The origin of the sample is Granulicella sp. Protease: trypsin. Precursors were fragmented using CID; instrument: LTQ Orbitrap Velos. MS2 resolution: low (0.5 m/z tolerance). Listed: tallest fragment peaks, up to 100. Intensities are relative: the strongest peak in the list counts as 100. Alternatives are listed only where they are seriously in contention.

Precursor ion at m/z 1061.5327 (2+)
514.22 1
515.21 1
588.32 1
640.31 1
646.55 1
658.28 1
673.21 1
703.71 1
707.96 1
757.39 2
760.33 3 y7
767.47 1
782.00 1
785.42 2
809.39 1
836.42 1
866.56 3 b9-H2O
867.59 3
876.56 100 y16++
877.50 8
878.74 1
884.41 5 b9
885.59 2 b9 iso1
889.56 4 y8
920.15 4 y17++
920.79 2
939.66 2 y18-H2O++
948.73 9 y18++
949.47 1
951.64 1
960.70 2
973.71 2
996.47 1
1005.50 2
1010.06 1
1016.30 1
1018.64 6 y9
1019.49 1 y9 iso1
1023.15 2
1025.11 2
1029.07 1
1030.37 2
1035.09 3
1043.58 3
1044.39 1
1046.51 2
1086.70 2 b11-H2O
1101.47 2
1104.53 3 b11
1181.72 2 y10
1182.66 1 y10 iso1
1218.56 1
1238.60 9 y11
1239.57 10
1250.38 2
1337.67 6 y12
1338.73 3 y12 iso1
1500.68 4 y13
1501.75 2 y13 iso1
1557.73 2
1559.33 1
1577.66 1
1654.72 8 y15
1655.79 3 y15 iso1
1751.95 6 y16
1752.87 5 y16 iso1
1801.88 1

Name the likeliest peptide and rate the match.
LIGSPPGYVGYEEGGQLTER
Certainty: confident, 99%

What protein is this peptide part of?
ATP-dependent Clp protease ATP-binding subunit ClpC (HDF16_004445, A0A7W8E5J9, Granulicella aggregans), residues 587 to 606; it is shared, with other genes numbering 1.